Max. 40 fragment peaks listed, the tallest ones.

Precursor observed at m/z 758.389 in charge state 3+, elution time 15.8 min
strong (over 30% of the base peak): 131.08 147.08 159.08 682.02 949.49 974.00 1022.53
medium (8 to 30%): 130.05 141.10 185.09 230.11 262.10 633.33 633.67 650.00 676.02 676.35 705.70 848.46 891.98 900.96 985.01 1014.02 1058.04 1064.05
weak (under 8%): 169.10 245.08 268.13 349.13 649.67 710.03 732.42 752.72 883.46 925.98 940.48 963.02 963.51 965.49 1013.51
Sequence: SAAPPQEKKRKVEKDTMSDQ
How sure: probable
Close rivals: none in contention
Elemental formula: C94H161N29O34S | Calculated monoisotopic mass: 2272.1481 Da | Bond coverage: 6 of 19 | Taxon: Homo sapiens
Annotated peaks: y1 at 147.08 | y2 at 262.10 | y3 at 349.13 | y16++ at 974.00 | y17++ at 1022.53 | y17+++ at 682.02 | y18++ at 1058.04 | y18+++ at 705.70 | b2 at 159.08 | b3 at 230.11 | b17++ at 963.02 | b19++ at 1064.05 | y1-NH3 at 130.05 | y2-NH3 at 245.08 | y16-NH3++ at 965.49 | y17-NH3++ at 1014.02 | a2 at 131.08 | p-NH3+++ at 752.72 | internal AP-CO at 141.10 | internal AP at 169.10

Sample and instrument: The biological material was derived from Homo sapiens. Fragmentation method: HCD.